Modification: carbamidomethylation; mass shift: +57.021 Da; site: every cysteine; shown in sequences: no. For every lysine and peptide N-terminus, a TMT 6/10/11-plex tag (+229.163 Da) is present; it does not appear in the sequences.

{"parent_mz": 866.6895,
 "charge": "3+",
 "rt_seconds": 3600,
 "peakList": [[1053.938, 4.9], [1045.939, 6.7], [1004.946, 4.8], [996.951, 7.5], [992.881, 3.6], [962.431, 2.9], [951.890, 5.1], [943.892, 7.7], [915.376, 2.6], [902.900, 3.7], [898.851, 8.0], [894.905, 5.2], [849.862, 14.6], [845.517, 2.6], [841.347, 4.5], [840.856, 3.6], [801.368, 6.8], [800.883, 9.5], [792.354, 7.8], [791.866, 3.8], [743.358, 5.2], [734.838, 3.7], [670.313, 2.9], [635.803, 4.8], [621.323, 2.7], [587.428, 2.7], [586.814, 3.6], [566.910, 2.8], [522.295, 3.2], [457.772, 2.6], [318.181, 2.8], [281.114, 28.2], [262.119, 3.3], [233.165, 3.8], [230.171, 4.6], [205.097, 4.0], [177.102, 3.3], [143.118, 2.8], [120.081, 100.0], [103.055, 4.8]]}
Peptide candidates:
1. KEES(+79.97)EES(+79.97)EDDM(+15.99)GFGLFD: good
Modifications: phosphorylation on S4, phosphorylation on S7 and oxidation on M11
Elemental formula: C98[13C]8H160N20[15N]2O47P2S
Theoretical neutral mass: 2597.0211 Da
Precursor mass error: +9.8 ppm
Explained intensity: 69%
Cleavages seen: 5 of 16
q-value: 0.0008
Source protein: Large ribosomal subunit protein P1 (Rplp1, P47955)
Residues: 98-114
Species: Mus musculus
Measured neutral mass: 2597.047 Da
Residues whose order the peaks leave open: S4-E6, S7-D10, M11-L15, F16-D17
Ions assigned: 120.081 Imm-F; 177.102 int(GF-28); 205.097 int(GF); 230.171 cleaved tag; 262.119 int(GFG); 281.114 y2; 318.181 int(FGL); 457.772 b4-98^2; 522.295 b5-98^2; 586.814 b6-98^2; 587.428 b1; 635.803 b6^2; 670.313 b7-98^2; 734.838 b8-98^2; 792.354 b9-98^2; 845.517 b3; 849.862 b10-98^2; 898.851 b10^2; 951.890 b12-98^2; 1053.938 b14-98^2

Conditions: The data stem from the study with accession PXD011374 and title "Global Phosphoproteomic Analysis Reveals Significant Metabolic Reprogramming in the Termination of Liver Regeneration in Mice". Source species: Mus musculus. Conditions of this sample: material: liver; extract: phosphopeptides (IMAC enrichment). Proteins were cut into peptides with trypsin. Fragmentation was carried out by HCD, with Q Exactive Plus as the instrument.